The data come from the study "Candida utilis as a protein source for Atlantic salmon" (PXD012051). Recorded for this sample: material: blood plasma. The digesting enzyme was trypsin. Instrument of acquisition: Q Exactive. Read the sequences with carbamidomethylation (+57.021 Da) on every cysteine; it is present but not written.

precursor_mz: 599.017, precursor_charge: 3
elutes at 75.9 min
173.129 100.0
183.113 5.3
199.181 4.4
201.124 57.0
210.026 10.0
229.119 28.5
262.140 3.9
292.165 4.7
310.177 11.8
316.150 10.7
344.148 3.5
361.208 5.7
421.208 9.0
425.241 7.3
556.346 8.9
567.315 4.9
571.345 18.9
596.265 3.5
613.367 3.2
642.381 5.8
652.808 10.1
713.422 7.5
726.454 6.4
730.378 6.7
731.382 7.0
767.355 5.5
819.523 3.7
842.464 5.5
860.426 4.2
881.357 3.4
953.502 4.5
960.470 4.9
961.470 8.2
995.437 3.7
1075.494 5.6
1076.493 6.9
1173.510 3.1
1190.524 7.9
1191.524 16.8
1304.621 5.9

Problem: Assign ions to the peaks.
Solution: y5+ 571.345; b6+ 556.346; y7+ 713.422; b8+ 726.454; y6+ 642.381; y3+ 361.208; y8+ 842.464; y9-NH3+ 953.502; y2+ 262.140; b7+ 613.367

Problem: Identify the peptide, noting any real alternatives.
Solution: AVKIGSGLVQEAAPLVDK
Probability correct: 0.99

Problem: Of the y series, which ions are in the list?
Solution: y2, y3, y5, y6, y7 and y8.

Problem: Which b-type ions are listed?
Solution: b6, b7 and b8.